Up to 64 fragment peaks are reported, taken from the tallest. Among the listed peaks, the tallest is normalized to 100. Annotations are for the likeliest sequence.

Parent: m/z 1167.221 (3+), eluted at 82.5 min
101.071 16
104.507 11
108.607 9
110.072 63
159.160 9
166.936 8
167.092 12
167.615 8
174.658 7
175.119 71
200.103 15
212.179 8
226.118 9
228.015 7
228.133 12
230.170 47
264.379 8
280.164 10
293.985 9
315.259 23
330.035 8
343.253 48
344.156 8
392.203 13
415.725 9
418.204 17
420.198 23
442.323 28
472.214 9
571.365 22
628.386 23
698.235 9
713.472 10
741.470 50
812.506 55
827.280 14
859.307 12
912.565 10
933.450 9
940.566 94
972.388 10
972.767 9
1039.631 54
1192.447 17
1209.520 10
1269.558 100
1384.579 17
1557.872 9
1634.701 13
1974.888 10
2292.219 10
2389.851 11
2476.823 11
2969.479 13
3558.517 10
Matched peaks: 101.07 is imm. Q, 110.07 is imm. H, 175.12 is y1, 200.10 is internal AQ, 226.12 is internal PQ, 228.13 is internal QV, 230.17 is intact tag, 315.26 is a1, 343.25 is b1, 418.20 is y3, 420.20 is internal PQGH, 442.32 is b2, 571.37 is b3, 628.39 is b4, 698.24 is internal PQGHC[+45.9877]E, 713.47 is a5, 741.47 is b5, 812.51 is b6, 859.31 is y6, 912.57 is a7, 933.45 is b15++, 940.57 is b7, 972.39 is y7, 1039.63 is b8, 1269.56 is y10, 1384.58 is y11
Suggested sequence: [+229.1629]-LVEGLAQVPQGHC[+45.9877]EEHLDPLSIYC[+45.9877]EQDR
Confidence in the match: 0.99
Molecular formula: C146[13C]4H236N39[15N]O48S4 | Monoisotopic mass: 3498.6243 Da | Matched intensity: 75% | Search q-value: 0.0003 | Stretches of unproven order: P9-E15, H16-L17, P19-S21, Y23-E25, Q26-D27

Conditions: Species sampled: Oryctolagus cuniculus. The study tests whether microflow LC-MS/MS can replace nanoflow LC-MS/MS for deep TMT-based proteomics, applied to rabbit left ventricular myocardium from severe daunorubicin-induced cardiomyopathy. Three daunorubicin-treated and three saline control rabbits were TMT-labelled, pooled, and analysed after 1D or 2D (high-pH fractionation) separation. Experimental condition: strain: New Zealand White; material: left ventricular myocardium; tmt channels: daunorubicin-treated and saline control, 3 animals each. The digesting enzyme was trypsin. The instrument in this experiment was Q Exactive; ions were fragmented by HCD.